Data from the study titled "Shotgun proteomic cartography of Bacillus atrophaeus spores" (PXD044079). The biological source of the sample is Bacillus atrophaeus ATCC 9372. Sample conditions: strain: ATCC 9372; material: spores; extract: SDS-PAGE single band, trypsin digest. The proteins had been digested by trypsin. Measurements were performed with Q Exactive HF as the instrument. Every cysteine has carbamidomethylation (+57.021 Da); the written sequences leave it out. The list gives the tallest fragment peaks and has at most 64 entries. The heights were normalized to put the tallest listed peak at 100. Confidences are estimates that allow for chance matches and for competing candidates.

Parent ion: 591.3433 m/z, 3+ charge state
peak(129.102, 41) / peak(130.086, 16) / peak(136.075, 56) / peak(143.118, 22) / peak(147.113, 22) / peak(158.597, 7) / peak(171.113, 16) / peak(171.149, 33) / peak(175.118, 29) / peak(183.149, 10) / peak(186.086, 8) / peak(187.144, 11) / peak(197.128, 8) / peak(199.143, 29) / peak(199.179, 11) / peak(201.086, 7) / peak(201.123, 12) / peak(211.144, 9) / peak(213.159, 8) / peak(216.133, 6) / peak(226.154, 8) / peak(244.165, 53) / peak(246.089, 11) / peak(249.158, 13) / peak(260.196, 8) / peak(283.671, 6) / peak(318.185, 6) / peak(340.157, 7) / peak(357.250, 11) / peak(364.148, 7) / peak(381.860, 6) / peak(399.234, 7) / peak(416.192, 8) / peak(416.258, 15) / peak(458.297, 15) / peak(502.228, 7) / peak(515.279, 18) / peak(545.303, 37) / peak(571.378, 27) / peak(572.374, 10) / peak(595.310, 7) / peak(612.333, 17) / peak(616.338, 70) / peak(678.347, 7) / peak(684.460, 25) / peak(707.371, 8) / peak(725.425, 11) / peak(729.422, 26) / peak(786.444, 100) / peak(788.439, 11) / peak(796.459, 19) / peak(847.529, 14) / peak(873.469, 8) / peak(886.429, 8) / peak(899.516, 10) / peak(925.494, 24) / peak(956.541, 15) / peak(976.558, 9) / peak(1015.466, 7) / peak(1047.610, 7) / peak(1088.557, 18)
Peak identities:
147.113: y1 +K
244.165: y2 +P
357.250: y3 +L
458.297: y4 +T
571.378: y5 +L
684.460: y6 +I
847.529: y7 +Y
976.558: y8 +E
1047.610: y9 +A
216.133: b2 +SK
515.279: b5 +GLE
612.333: b6 +P
725.425: b7 +L
796.459: b8 +A
925.494: b9 +E
1088.557: b10 +Y
129.102: y1-H2O
130.086: y1-NH3
226.154: y2-H2O
595.310: b6-NH3
364.148: AEY internal
136.075: imm(Y)
Candidate sequences:
  SKGLEPLAEYILTLPK, 99%
Modified residues: none | Monoisotopic mass: 1771.0131 Da | Mass error: -2.9 ppm | Backbone bonds with an ion: 12 of 15 | From protein: RNA helicase (BATR1942_21115, A0ABM5M4F1) | Protein positions: 121-136 | Order taken from the database: S1-K2, G3-E5